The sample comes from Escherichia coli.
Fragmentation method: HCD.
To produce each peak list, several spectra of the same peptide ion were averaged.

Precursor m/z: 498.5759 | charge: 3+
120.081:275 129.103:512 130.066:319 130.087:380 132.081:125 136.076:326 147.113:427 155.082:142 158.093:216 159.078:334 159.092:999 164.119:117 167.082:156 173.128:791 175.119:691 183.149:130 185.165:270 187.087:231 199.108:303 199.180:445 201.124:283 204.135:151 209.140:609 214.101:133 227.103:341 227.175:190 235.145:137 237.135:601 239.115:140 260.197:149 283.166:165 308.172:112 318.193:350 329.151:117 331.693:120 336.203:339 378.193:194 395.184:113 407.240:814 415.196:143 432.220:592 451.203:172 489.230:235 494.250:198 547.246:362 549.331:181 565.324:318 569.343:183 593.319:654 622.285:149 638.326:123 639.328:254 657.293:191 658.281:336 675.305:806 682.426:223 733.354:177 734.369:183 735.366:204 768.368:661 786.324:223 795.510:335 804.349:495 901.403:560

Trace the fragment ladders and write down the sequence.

Given a precursor m/z of 498.5759 and a charge of 3+, the neutral mass equals 1492.706 Da.

The y-ion series, read from the C-terminus, with a start of 19.018 (water plus a proton):
y1 175.119: +156.101 = R
y3 432.220: +257.101 = maybe A + W, or E + Q; order not shown
y4 547.246: +115.026 = D
y5 675.305: +128.059 = Q
y6 804.349: +129.044 = E
y7 901.403: +97.054 = P
Gap from the last y ion to MH+: 592.31 = residues left unassigned

b series, N-terminal residue first, counted from a proton (1.007):
b2 237.135: +236.128 = maybe H + V; order not shown
b3 336.203: +99.068 = V
b4 407.240: +71.037 = A
b5 593.319: +186.079 = W

Partial sequence: (236.128 Da)VAWPEQD(257.101 Da)R.

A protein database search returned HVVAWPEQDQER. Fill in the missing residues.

236.128: HV, 236.127 by calculation
257.101: QE, 257.101 by calculation
Its calculated mass is 1492.706 Da, and the precursor gives 1492.706.

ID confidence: 99%
Annotated peaks: 175.119 is y1+, 432.220 is y3+, 547.246 is y4+, 675.305 is y5+, 804.349 is y6+, 901.403 is y7+, 451.203 is y7++, 237.135 is b2+, 336.203 is b3+, 407.240 is b4+, 593.319 is b5+, 158.093 is y1-NH3+, 415.196 is y3-NH3+, 657.293 is y5-H2O+, 658.281 is y5-NH3+, 329.151 is y5-H2O++, 318.193 is b3-H2O+, 209.140 is a2+, 565.324 is a5+, 199.108 is internal PE-CO, 227.103 is internal PE, 159.092 is W immonium